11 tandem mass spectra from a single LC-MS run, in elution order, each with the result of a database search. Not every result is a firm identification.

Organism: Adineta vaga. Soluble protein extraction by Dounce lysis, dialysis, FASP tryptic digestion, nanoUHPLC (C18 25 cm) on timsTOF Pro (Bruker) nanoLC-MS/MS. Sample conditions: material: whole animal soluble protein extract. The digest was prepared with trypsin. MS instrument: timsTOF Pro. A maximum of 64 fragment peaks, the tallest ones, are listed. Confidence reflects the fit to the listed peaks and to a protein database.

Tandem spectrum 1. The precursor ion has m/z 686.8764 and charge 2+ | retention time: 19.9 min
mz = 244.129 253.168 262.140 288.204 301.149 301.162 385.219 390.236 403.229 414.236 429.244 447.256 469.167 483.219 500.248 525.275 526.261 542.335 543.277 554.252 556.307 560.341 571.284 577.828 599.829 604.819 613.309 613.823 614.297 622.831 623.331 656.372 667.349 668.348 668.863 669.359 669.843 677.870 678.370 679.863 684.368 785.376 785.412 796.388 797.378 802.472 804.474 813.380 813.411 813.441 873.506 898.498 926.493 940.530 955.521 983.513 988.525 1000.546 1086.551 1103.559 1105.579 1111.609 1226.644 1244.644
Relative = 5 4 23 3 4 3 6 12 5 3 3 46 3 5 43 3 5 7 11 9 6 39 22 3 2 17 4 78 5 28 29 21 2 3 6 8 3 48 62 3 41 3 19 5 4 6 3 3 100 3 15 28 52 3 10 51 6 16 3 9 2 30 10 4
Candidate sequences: {"LRDDAIELGKDK": 0.99}
Modified residues: none
Mass error: +1.8 ppm
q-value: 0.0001
Fragment assignments: 813.41: b(7) | 613.82: b(11)^2+ | 678.37: parent-17^2+ | 926.49: b(8) | 983.51: b(9) | 677.87: parent-18^2+ | 447.26: y(4) | 500.25: b(4) | 684.37: b(6) | 560.34: y(5) | 1111.61: b(10) | 898.50: a(8) | 262.14: y(2) | 571.28: b(5) | 656.37: a(6) | 785.41: a(7) | 604.82: b(11)-18^2+ | 873.51: y(8) | 390.24: y(3) | 543.28: y(10)-18^2+ | 1226.64: b(11) | 955.52: a(9) | 1103.56: y(10) | 554.25: b(5)-17 | 542.34: y(5)-18 | 988.53: y(9) | 385.22: b(3) | 802.47: y(7) | 556.31: b(10)^2+ | 483.22: b(4)-17 | 796.39: b(7)-17 | 244.13: y(2)-18 | 301.15: int(GKD) | 253.17: b(2)-17 | 414.24: int(LGKD) | 429.24: y(4)-18 | 667.35: b(6)-17

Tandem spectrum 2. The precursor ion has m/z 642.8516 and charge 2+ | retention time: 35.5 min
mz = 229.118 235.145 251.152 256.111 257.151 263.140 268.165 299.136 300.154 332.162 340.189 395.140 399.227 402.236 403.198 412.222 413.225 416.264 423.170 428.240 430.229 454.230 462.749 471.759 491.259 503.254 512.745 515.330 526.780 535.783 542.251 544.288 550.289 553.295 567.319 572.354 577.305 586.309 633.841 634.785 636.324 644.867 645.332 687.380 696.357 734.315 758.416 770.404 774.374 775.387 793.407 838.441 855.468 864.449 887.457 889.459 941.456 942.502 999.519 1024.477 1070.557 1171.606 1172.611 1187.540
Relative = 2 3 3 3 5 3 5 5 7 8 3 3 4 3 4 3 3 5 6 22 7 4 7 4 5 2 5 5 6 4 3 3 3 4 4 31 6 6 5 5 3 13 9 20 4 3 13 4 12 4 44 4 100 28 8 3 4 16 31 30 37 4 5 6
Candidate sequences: {"ITAGSPADGVLQR": 0.99}
Modified residues: none
Mass error: +4.1 ppm
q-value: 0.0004
Fragment assignments: 855.47: y(8) | 1070.56: y(11) | 572.35: y(5) | 999.52: y(10) | 428.24: y(8)^2+ | 687.38: y(6) | 942.50: y(9) | 758.42: y(7) | 430.23: b(5) | 462.75: y(9)-18^2+ | 526.78: y(11)-18^2+ | 586.31: y(12)^2+ | 577.31: y(12)-18^2+ | 416.26: y(3) | 515.33: y(4) | 1172.61: y(12) 13C | 491.26: y(10)-18^2+ | 633.84: parent-18^2+ | 268.17: b(3)-18 | 1171.61: y(12) | 471.76: y(9)^2+ | 535.78: y(11)^2+ | 553.30: int(PADGVL) | 838.44: y(8)-17 | 412.22: b(5)-18 | 402.24: a(5)

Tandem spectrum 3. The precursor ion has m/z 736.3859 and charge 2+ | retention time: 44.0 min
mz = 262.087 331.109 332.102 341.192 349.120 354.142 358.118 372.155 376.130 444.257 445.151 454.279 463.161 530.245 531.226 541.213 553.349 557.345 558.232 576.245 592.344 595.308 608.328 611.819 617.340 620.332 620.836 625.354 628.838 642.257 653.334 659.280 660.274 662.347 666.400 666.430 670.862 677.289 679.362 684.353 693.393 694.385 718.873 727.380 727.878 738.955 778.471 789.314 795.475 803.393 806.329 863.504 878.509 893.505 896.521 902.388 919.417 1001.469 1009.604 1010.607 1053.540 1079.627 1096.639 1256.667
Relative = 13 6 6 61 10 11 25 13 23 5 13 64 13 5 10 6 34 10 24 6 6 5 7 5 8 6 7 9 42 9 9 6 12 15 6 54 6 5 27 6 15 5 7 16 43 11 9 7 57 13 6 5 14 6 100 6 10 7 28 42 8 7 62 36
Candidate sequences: {"NTC(+57.02)SLTELVIHGK": 0.99}
Modified residues: carbamidomethylation on C3
Mass error: +4.9 ppm
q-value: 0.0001
Fragment assignments: 896.52: y(8) | 454.28: y(4) | 1096.64: y(10) | 341.19: y(3) | 795.48: y(7) | 666.43: y(6) | 727.88: parent-17^2+ | 628.84: y(11)^2+ | 1256.67: y(11) | 553.35: y(5) | 1009.60: y(9) | 679.36: y(12)^2+ | 358.12: b(3)-18 | 558.23: b(5)-18 | 376.13: b(3) | 727.38: parent-18^2+ | 878.51: y(8)-18 | 262.09: int(TC(+57.02)) | 463.16: b(4) | 445.15: b(4)-18 | 660.27: b(6)-17 | 349.12: int(TC(+57.02)S) | 919.42: b(8) | 620.84: y(11)-17^2+ 13C | 789.31: b(7)-17 | 1001.47: b(9)-17 | 806.33: b(7) | 331.11: int(TC(+57.02)S-18) | 902.39: b(8)-17 | 576.25: b(5) | 620.33: y(11)-17^2+ | 659.28: b(6)-18 | 677.29: b(6)

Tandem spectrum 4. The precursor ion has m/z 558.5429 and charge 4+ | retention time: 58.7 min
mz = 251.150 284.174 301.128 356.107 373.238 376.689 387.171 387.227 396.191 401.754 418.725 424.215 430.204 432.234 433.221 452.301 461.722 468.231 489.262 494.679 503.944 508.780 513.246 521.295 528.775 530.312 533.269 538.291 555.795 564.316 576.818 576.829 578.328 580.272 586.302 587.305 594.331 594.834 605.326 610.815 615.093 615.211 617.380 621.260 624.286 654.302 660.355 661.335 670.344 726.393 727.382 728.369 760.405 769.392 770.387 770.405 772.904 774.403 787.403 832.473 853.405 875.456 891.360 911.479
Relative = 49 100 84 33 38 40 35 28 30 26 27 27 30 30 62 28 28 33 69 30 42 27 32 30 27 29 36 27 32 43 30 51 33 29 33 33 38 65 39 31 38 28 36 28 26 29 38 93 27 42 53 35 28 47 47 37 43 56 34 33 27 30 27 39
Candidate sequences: {"YHIDVVHLPIQEQEFVHK": 0.90}
Modified residues: none
Mass error: -4.9 ppm
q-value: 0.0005
Fragment assignments: 284.17: y(2) | 301.13: b(2) | 489.26: b(8)^2+ | 727.38: b(6) | 769.39: y(6)-18 | 770.39: y(6)-17 | 594.33: b(10)^2+ | 787.40: y(6) | 513.25: int(EFVH) | 530.31: y(4) | 528.78: b(9)-18^2+

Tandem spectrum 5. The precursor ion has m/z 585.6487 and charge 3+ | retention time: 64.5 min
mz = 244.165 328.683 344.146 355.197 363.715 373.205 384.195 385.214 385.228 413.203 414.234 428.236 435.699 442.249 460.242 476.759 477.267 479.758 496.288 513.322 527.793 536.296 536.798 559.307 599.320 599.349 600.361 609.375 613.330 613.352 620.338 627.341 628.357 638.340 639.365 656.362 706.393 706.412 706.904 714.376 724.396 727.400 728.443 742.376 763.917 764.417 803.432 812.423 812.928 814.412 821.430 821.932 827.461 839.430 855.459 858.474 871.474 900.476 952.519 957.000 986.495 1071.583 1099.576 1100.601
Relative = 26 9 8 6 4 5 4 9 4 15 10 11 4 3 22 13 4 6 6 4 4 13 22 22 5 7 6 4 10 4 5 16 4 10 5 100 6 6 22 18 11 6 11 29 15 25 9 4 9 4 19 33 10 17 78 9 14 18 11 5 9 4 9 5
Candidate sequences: {"IDDLRLEPFPVSEPK": 0.99}
Modified residues: none
Mass error: -0.4 ppm
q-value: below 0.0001
Fragment assignments: 656.36: y(6) | 855.46: b(7) | 821.93: y(14)^2+ 13C | 244.17: y(2) | 764.42: y(13)^2+ 13C | 460.24: y(4) | 559.31: y(5) | 821.43: y(14)^2+ | 900.48: y(8) | 413.20: int(PVSE) | 763.92: y(13)^2+ | 476.76: b(8)^2+ | 952.52: b(8) | 428.24: b(7)^2+ | 638.34: y(6)-18 | 613.33: b(5) | 827.46: a(7) | 803.43: y(7) | 1099.58: b(9) | 328.68: y(6)^2+ | 812.93: y(14)-17^2+ | 344.15: b(3) | 706.39: y(12)^2+ | 496.29: int(RLEP) | 355.20: y(3)-18 | 373.21: y(3) | 812.42: y(14)-18^2+ | 1071.58: a(9) | 363.72: b(6)^2+

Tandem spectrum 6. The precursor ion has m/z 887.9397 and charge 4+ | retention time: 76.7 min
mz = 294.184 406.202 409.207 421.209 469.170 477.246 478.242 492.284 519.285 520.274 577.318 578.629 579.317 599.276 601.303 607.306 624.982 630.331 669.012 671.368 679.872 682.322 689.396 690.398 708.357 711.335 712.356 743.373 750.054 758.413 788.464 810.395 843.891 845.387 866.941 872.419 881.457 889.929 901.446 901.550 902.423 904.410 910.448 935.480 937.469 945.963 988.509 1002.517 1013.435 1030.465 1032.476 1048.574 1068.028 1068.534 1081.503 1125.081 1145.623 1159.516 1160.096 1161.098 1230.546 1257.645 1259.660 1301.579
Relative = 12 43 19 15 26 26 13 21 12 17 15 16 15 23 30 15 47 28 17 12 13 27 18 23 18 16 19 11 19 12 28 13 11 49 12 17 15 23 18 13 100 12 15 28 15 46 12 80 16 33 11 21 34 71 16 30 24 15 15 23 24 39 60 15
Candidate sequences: {"LLAHHANPNHQNQSGISALMLAAEQGYFEC(+57.02)VK": 0.90}
Modified residues: carbamidomethylation on C30
Mass error: +5.9 ppm
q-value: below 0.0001
Fragment assignments: 902.42: y(7) | 1002.52: b(19)^2+ | 1068.53: b(20)^2+ 13C | 845.39: y(6) | 945.96: b(18)^2+ | 1068.03: b(20)^2+ | 1030.47: y(8) | 682.32: y(5) | 1230.55: y(10) | 712.36: b(20)^3+ | 750.05: b(21)^3+ | 901.45: b(17)-18^2+ | 1013.44: y(8)-17 | 910.45: b(17)^2+ | 1301.58: y(11) | 937.47: b(18)-17^2+ | 607.31: b(17)^3+ | 1160.10: b(22)^2+ | 1159.52: y(9) | 810.40: b(15)^2+ | 866.94: b(16)^2+
Likely also present: GDGAANIQLNIEGIDFK [z=2] - 409.21: y(3) | 579.32: y(5) | 599.28: b(7) | 708.36: y(6) | 935.48: y(8) | 1048.57: y(9)

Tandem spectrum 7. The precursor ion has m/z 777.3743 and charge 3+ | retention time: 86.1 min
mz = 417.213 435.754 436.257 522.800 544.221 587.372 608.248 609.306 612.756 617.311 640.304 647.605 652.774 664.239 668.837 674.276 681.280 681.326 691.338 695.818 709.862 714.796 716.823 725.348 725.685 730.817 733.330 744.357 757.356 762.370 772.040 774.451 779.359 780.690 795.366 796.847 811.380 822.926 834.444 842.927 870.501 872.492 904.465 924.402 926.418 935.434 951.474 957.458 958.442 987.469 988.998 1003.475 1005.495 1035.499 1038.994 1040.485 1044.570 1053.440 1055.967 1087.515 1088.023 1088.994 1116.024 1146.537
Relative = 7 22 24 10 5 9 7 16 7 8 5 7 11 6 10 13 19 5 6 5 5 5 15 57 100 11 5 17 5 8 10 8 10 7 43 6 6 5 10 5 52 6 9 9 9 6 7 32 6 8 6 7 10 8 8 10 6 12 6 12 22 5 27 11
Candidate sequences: {"VGPYGC(+57.02)GEHEFGGLPWWLLR": 0.90}
Modified residues: carbamidomethylation on C6
Mass error: -3.9 ppm
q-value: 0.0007
Fragment assignments: 725.69: y(18)^3+ 13C | 725.35: y(18)^3+ | 870.50: y(6) | 957.46: y(16)^2+ | 1116.02: y(19)^2+ | 436.26: y(6)^2+ 13C | 435.75: y(6)^2+ | 1088.02: y(18)^2+ 13C | 744.36: y(19)^3+ | 674.28: b(13)^2+ | 1087.52: y(18)^2+ | 730.82: b(14)^2+ | 587.37: y(4) | 1038.99: y(17)^2+ | 608.25: b(11)-18^2+ | 417.21: b(4) | 664.24: int(PYGC(+57.02)GE)

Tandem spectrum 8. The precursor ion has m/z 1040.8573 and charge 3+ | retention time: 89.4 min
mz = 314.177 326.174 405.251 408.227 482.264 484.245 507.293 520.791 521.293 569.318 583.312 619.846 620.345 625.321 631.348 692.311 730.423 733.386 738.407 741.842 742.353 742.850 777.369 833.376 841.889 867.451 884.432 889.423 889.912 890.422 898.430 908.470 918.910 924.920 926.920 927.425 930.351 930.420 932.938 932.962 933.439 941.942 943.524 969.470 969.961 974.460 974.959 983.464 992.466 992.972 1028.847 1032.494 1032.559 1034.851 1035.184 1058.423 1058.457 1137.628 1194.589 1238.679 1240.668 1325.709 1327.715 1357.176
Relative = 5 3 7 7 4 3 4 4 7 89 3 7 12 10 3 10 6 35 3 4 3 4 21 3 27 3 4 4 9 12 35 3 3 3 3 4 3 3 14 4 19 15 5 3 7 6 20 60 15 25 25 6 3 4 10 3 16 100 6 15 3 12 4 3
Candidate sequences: {"KAGNENEWEPIDVAELSTPPPLPEVFNK": 0.90}
Modified residues: none
Mass error: +1.6 ppm
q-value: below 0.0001
Fragment assignments: 1137.63: y(10) | 569.32: y(10)^2+ | 983.46: b(18)-18^2+ | 898.43: b(16)^2+ | 733.39: y(6) | 841.89: b(15)^2+ | 992.97: b(18)^2+ 13C | 777.37: b(14)^2+ | 933.44: b(17)-17^2+ | 1058.46: b(9) | 992.47: b(18)^2+ | 941.94: b(17)^2+ | 1238.68: y(11) | 932.94: b(17)-18^2+ | 1325.71: y(12) | 1035.18: parent-17^3+ | 625.32: int(PIDVAE) | 692.31: b(12)^2+ | 889.91: b(16)-17^2+ | 408.23: y(3) | 619.85: y(11)^2+ | 405.25: int(PPPL) | 1032.49: b(19)-17^2+ | 1194.59: b(22)^2+ | 943.52: y(8) | 889.42: b(16)-18^2+ | 520.79: y(9)^2+ | 507.29: y(4) | 1034.85: parent-18^3+ | 741.84: b(13)^2+ | 833.38: b(15)-17^2+ | 631.35: int(PPPLPE) | 1357.18: b(25)^2+

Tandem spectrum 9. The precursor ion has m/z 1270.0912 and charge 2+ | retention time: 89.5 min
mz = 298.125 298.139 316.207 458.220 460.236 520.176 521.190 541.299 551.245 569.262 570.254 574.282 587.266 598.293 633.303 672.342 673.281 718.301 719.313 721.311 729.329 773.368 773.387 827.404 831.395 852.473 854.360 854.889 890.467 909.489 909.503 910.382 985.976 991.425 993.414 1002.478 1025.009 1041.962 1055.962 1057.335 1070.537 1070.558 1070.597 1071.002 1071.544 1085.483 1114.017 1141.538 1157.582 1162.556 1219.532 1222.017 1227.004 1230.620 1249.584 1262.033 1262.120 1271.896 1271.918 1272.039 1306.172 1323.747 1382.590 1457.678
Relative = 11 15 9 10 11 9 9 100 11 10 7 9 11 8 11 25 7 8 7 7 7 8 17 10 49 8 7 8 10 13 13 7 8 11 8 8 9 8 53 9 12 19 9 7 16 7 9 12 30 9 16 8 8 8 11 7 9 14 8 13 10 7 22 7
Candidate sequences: {"EQISEMLC(+57.02)ELYSPSIAM(+15.99)PEAPK": 0.50, "EQISEM(+15.99)LC(+57.02)ELYSPSIAMPEAPK": 0.35}
Same sequence; the site is what is uncertain.
Fragment assignments, assuming the first: 541.30: y(5) | 831.40: b(7) | 298.14: int(PEA) | 1141.54: y(20)^2+ | 991.43: b(8) | 587.27: b(5) | 458.22: b(4) | 569.26: b(5)-18 | 718.30: b(6) | 854.89: y(15)^2+

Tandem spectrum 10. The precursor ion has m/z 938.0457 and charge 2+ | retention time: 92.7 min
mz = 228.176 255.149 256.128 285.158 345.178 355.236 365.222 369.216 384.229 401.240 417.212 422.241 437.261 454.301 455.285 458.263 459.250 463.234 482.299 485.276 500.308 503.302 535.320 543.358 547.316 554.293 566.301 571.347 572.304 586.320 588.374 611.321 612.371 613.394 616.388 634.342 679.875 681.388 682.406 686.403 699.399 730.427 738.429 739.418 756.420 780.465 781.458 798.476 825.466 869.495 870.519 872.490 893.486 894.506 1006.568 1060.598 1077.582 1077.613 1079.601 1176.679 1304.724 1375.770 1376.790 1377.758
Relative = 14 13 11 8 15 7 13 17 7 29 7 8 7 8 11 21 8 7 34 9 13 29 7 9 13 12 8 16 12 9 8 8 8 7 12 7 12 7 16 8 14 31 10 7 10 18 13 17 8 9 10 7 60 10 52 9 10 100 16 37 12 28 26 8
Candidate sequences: {"IISSVAQVAIYNLWLGK": 0.99}
Modified residues: none
Mass error: +5.5 ppm
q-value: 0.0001
Fragment assignments: 1077.61: y(9) | 893.49: y(7) | 1006.57: y(8) | 1176.68: y(10) | 482.30: b(5)-18 | 730.43: y(6) | 503.30: y(4) | 401.24: b(4) | 1375.77: y(12) | 780.47: b(8)-18 | 798.48: b(8) | 571.35: b(6) | 345.18: int(SSVA) | 699.40: b(7) | 500.31: b(5) | 781.46: b(8)-17 | 616.39: y(5) | 679.88: y(12)-17^2+ | 1304.72: y(11) | 1060.60: y(9)-17 | 869.50: b(9) | 872.49: y(16)-18^2+ | 681.39: b(7)-18

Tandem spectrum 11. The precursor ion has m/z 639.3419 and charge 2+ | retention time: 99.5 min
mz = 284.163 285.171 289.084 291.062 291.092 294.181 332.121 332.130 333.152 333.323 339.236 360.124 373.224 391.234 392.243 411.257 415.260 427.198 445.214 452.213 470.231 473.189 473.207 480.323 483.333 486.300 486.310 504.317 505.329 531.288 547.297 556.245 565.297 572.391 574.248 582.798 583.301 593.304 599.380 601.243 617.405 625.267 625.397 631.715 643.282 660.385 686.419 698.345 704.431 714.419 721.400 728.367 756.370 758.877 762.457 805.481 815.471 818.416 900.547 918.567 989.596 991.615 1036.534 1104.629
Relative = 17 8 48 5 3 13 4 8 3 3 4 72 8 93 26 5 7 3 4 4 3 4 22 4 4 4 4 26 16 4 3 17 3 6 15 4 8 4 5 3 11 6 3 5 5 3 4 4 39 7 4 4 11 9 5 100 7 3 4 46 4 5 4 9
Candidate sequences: {"(+42.01)-MDALTSILPFK": 0.99}
Modified residues: acetylation on the N-terminus
Mass error: -3.5 ppm
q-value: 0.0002
Fragment assignments: 805.48: y(7) | 391.23: y(3) | 360.12: b(3) | 289.08: b(2) | 918.57: y(8) | 704.43: y(6) | 504.32: y(4) | 473.21: b(4) | 556.25: b(5)-18 | 574.25: b(5) | 294.18: y(2) | 756.37: b(7)-18 | 617.41: y(5) | 1104.63: y(10) | 332.13: a(3) | 373.22: y(3)-18 | 411.26: int(SILP) | 643.28: b(6)-18 | 445.21: a(4) | 900.55: y(8)-18 | 686.42: y(6)-18 | 989.60: y(9) | 486.30: y(9)-18^2+ | 486.31: y(4)-18